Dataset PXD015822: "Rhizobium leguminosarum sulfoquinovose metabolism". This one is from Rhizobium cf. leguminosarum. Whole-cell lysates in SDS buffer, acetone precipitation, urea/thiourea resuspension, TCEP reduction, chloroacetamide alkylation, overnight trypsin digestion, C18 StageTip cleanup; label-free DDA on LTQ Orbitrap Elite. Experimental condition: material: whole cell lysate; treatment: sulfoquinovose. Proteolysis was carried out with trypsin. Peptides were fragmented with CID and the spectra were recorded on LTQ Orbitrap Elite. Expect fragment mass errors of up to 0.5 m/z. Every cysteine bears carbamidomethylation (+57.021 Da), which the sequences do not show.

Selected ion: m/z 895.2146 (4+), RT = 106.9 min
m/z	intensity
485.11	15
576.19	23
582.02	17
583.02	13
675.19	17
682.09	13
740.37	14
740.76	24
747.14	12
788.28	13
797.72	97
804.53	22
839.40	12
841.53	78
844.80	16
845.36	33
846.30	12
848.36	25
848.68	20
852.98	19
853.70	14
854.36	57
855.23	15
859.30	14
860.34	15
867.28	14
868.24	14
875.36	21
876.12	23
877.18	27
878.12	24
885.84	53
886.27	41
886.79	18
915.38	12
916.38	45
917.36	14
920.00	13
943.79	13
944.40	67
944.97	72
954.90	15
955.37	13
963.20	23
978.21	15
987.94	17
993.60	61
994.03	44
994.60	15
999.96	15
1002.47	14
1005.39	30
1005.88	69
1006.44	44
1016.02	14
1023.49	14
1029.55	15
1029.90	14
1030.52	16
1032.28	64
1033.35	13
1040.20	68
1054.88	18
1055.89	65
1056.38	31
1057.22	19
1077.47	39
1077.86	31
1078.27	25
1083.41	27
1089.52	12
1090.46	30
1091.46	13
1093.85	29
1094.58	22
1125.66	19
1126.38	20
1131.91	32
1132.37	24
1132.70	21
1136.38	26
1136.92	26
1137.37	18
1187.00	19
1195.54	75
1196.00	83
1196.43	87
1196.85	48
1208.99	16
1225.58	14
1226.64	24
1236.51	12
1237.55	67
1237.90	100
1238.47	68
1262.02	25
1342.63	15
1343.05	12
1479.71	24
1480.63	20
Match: LGQDADFFYMPTFASHPELGKPVLGAGTLVSIAK (99%)
Modified residues: none | Precursor mass error: -0.9 ppm | Matched intensity: 19% | Bonds covered: 8 of 33 | Order not shown by the fragments: L1-D4, Y9-M10, P11-S15, H16-V23, G25-K34
Annotated peaks: 797.72 y24 3+; 1196.00 y24 2+; 841.53 y25 3+ or y9-H2O; 944.40 y19 2+; 1055.89 y30 3+; 993.60 y28 3+; 916.38 y10; 1029.55 y11; 485.11 b5; 1225.58 b22 2+ or y13; 917.36 y10 isotope; 1343.05 y26 2+